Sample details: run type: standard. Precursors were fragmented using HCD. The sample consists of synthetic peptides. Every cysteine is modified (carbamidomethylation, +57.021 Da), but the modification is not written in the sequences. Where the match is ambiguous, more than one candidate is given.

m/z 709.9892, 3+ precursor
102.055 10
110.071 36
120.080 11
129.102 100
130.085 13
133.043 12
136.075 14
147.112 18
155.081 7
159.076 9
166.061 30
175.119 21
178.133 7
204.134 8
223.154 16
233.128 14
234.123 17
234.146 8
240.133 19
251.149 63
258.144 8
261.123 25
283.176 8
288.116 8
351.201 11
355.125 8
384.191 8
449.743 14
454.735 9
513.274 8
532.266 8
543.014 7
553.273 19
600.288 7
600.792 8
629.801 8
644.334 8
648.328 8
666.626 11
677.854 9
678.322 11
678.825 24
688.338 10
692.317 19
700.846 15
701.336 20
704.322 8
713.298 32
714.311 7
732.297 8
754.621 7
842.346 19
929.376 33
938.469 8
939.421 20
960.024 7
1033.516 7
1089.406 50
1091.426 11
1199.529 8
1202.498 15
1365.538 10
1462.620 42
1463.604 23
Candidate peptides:
1. IHTGEKPYICSECGSSFR [firm, 99%]
Modified residues: only the fixed ones; Mass error: -2.6 ppm; Explained intensity: 51%; Backbone bonds with an ion: 10 of 17; Order not shown by the fragments: I1-H2, T3-K6, G14-F17
Annotated peaks:
b2	251.149
y9	1089.406
y12	1462.620
imm H	110.071
y8	929.376
y6	713.298
int(PY)	261.123
y1	175.119
y16++	939.421
int(EK-H2O)	240.133
y5	553.273
y7	842.346
a2	223.154
y10	1202.498
int(PY-CO)	233.128
imm Y	136.075
imm C(cam)	133.043
imm F	120.080
imm E	102.055
y11	1365.538
b8-H2O++	454.735
int(TG)	159.076
int(EK)	258.144
b10++ isotope	600.792
precursor-NH3+++	704.322
int(TGE)	288.116
b10++	600.288